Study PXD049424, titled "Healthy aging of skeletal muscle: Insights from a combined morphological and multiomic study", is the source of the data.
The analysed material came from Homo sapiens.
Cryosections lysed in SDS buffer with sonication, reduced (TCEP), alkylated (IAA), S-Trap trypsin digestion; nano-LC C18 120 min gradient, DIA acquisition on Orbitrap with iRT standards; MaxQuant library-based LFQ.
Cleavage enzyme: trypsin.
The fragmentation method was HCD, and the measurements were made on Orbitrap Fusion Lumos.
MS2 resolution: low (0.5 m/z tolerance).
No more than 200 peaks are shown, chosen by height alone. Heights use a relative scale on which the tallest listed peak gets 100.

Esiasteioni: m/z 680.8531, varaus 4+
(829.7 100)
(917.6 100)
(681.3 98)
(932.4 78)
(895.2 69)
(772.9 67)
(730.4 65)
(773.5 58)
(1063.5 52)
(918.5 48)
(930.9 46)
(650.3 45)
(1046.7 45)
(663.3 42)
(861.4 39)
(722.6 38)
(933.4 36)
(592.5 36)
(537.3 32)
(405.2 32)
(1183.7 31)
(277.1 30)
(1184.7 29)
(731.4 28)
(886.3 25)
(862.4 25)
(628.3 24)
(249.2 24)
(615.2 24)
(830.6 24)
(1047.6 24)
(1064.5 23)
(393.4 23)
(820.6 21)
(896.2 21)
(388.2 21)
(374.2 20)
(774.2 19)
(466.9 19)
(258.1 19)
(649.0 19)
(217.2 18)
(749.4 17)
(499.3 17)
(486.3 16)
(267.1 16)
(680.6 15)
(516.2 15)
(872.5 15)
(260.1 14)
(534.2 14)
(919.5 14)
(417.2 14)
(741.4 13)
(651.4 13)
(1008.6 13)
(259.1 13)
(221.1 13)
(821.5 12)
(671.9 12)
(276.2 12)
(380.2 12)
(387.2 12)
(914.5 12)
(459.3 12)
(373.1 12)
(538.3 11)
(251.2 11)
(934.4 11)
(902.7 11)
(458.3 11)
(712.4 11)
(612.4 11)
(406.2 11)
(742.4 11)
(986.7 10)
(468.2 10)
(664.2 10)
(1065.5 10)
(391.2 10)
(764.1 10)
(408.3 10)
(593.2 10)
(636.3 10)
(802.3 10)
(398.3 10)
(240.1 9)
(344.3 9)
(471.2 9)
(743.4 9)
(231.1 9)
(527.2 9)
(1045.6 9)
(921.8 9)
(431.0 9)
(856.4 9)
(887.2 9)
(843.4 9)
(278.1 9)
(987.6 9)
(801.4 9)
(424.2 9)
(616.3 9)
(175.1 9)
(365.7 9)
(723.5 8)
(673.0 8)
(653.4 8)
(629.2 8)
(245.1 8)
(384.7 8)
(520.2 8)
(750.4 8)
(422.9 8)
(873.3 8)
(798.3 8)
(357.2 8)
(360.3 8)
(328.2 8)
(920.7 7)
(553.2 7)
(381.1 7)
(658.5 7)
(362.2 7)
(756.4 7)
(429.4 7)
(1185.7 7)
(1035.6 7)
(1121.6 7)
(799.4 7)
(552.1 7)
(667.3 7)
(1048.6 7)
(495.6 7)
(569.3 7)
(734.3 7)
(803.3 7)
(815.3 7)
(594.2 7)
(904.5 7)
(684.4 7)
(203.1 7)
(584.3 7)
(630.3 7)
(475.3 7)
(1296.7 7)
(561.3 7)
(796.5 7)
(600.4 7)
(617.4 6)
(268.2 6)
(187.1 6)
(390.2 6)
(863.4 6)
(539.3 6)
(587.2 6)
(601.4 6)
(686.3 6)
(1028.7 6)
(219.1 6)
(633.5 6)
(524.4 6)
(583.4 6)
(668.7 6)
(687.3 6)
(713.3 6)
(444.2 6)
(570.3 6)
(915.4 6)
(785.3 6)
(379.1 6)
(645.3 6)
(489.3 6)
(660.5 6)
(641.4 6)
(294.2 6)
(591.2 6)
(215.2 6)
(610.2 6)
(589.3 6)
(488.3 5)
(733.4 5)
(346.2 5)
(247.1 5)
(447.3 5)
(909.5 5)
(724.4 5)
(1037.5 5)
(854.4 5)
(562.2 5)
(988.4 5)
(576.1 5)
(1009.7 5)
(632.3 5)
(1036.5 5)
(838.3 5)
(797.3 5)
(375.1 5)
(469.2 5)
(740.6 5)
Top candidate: FD[Dehydrated]KIEDMAMLTFLHEPAVLYNLK (confidence 50%); alternatively FDKIE[Dehydrated]DMAMLTFLHEPAVLYNLK (confidence 20%); alternatively FDKIED[Dehydrated]MAMLTFLHEPAVLYNLK (confidence 15%)
From protein: Myosin-7 (MYH7, P12883); Location: 84-106; Precursor neutral mass: 2719.383 Da
Identified fragments, assuming the first: 245.1 is b(2); 260.1 is y(2); 365.7 is b(6)++; 373.1 is b(3); 374.2 is y(3); 375.1 is y(3) 13C; 466.9 is b(8)++; 486.3 is b(4); 537.3 is y(4); 538.3 is y(4) 13C; 592.5 is y(10)++; 615.2 is b(5); 616.3 is b(5) 13C; 649.0 is y(11)++; 650.3 is y(5); 651.4 is y(5) 13C; 722.6 is y(12)++; 730.4 is b(6); 749.4 is y(6); 750.4 is y(6) 13C; 772.9 is y(13)++; 829.7 is y(14)++; 843.4 is b(7)-H2O; 861.4 is b(7); 862.4 is b(7) 13C; 895.2 is y(15)++; 902.7 is b(15)++; 914.5 is b(8)-H2O; 917.6 is y(8); 918.5 is y(8) 13C; 930.9 is y(16)++; 932.4 is b(8); 933.4 is b(8) 13C; 986.7 is b(17)++; 1046.7 is y(9); 1047.6 is y(9) 13C; 1063.5 is b(9); 1064.5 is b(9) 13C; 1183.7 is y(10); 1184.7 is y(10) 13C; 1296.7 is y(11)